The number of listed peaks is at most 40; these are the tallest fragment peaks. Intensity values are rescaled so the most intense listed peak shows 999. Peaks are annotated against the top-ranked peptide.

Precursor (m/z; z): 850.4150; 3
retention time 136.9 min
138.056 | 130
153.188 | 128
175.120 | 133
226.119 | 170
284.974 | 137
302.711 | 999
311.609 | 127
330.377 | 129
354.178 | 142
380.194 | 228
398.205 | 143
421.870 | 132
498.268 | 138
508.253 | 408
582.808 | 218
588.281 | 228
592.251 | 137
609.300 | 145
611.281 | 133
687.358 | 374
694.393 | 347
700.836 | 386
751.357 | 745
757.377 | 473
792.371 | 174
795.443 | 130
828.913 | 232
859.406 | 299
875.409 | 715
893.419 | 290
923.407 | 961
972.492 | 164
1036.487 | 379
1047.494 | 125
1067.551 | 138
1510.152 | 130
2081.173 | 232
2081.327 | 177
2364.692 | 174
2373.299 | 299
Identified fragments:
175.120  y1
751.357  y6
923.407  y8
1036.487  y9
828.913  y15 2+
588.281  b5
792.371  b7
893.419  b8
1047.494  b10
687.358  y6-CH4SO
859.406  y8-CH4SO
972.492  y9-CH4SO
694.393  b7-H3PO4
795.443  b8-H3PO4
875.409  b8-H2O
226.119  PQ internal
354.178  PQQ internal
380.194  PGPQ internal
508.253  PGPQQ internal
Putative IDs:
1) IPS(ph)PIGFTPGPQQLLGDPFQGM(ox)R (confidence 0.80)
2) PIS(ph)PIGFTPGPQQLLGDPFQGM(ox)R (confidence 0.10)
The order of two neighbouring residues is in doubt.

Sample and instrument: The sample analysed here came from Homo sapiens. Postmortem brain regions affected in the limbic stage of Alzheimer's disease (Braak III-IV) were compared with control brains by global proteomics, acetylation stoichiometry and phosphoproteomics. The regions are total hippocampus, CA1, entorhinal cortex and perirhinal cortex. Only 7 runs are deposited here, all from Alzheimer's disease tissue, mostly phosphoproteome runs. Proteins were cut into peptides with trypsin. Acquisition details: instrument Q Exactive HF, fragmentation HCD.